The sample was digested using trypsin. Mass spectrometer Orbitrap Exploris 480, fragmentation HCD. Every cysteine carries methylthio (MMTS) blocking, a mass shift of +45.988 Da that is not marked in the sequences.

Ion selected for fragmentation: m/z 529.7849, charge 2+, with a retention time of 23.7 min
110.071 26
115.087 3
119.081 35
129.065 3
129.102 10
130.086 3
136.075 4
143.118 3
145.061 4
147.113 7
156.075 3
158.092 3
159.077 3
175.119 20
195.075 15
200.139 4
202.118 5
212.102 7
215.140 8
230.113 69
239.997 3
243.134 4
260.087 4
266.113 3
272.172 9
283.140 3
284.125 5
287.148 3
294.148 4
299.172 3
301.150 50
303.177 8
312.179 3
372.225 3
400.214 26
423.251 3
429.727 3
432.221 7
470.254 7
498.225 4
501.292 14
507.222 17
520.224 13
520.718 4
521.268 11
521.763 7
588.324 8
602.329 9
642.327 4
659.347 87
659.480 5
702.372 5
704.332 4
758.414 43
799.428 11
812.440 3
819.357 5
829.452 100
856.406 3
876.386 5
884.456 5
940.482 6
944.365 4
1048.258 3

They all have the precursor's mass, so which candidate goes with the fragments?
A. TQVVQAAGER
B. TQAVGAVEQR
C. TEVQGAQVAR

B fits best. Matched b and y ions stand at 5 for A, 11 for B and 2 for C.

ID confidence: 99%
Peaks accounted for:
internal-GA 129.065
y1-NH3 158.092
y1 175.119
a2 202.118
b2-H2O 212.102
b2 230.113
b3-H2O 283.140
b3-NH3 284.125
internal-QAV 299.172
b3 301.150
y2 303.177
a4 372.225
b4 400.214
y3 432.221
y9-H2O++ 470.254
p-NH3++ 521.268
y5 602.329
y6-NH3 642.327
y6 659.347
y7 758.414
y8 829.452
b9 884.456
y9-NH3 940.482